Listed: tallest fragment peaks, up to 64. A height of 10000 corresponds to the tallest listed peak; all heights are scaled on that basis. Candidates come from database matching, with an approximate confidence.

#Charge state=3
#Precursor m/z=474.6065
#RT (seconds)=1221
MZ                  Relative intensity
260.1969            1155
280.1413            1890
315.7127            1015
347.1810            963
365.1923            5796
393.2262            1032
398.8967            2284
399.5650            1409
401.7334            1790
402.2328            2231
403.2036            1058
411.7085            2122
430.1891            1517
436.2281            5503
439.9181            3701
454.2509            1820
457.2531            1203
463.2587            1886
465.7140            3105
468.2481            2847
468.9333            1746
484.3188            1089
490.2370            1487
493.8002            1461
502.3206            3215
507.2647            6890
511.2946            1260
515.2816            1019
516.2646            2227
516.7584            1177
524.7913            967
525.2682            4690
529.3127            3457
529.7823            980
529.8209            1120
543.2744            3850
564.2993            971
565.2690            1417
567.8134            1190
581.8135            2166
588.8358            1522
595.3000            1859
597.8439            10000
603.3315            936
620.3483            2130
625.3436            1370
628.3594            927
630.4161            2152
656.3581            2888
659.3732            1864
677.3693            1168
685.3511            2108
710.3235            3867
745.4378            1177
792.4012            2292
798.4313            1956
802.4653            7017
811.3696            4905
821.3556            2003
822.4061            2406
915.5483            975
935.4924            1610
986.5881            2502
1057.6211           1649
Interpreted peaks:
  260.1969 y2
  280.1413 internal-HAA
  315.7127 y5²⁺
  347.1810 b3-H2O
  365.1923 b3
  393.2262 y7-NH3²⁺
  398.8967 y11³⁺
  401.7334 y7²⁺
  430.1891 internal-GDKE
  436.2281 b4
  468.9333 p-NH3³⁺
  490.2370 b5-NH3
  493.8002 y9²⁺
  502.3206 y4
  507.2647 b5
  516.2646 b10-H2O²⁺
  516.7584 b10-NH3²⁺
  525.2682 b10²⁺
  529.3127 y10²⁺
  581.8135 b11²⁺
  588.8358 y11-H2O²⁺
  597.8439 y11²⁺
  603.3315 b6-NH3
  620.3483 b6
  630.4161 y5
  677.3693 b7
  745.4378 y6
  792.4012 b8
  802.4653 y7
  915.5483 y8
  986.5881 y9
  1057.6211 y10
What it could be:
  NLHAAIGDKEILK (0.99)
PTMs: none
Chemical formula: C63H108N18O19
Monoisotopic mass: 1420.8038 Da
Mass error: -4.3 ppm
Explained intensity: 57%
Bonds covered: 10 of 12
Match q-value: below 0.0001
Protein: ATP-dependent transporter SufC (sufC, A0A1G5BKR8)
Position in protein: 6-18
Observed mass: 1420.798 Da
Order taken from the database: N1-L2, L12-K13

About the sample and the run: The sample was prepared from Flavobacterium sp. F52. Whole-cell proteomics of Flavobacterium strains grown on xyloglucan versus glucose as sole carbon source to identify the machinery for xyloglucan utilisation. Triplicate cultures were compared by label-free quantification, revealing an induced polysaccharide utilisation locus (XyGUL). Proteins were cut into peptides with trypsin. Recorded on Orbitrap Fusion.